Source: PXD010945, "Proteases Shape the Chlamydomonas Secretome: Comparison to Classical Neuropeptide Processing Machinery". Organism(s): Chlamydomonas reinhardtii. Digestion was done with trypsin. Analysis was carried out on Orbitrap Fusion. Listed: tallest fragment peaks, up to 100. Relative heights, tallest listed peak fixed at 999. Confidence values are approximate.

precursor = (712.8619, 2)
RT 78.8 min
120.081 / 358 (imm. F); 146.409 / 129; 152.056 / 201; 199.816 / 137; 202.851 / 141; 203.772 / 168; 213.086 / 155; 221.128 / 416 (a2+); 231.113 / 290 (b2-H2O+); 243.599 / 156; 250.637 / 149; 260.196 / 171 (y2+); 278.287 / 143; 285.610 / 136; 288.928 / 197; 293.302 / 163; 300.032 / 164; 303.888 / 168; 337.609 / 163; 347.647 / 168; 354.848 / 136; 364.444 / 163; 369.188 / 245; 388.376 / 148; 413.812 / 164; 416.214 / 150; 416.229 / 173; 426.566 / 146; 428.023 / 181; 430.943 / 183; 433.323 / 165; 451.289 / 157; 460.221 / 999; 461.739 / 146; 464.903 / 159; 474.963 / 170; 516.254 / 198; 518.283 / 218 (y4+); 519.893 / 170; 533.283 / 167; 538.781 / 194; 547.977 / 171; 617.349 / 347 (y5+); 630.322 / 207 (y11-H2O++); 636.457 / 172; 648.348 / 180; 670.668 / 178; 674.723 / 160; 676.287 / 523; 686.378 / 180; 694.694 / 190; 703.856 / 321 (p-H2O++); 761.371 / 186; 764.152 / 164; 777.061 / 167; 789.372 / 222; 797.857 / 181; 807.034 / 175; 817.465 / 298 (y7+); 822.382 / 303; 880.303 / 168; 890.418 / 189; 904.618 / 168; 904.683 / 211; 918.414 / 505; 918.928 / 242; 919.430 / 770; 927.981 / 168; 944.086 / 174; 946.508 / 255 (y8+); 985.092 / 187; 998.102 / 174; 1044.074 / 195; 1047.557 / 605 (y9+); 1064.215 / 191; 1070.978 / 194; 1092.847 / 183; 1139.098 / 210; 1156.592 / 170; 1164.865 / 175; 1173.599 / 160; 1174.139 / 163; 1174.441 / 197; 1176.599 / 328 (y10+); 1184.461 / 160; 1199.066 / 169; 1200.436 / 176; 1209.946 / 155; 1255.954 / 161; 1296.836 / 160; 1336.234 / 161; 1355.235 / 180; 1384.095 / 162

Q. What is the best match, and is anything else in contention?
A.
1. FTETETVVEELK	confident, 99%

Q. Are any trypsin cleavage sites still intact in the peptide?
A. No missed cleavages.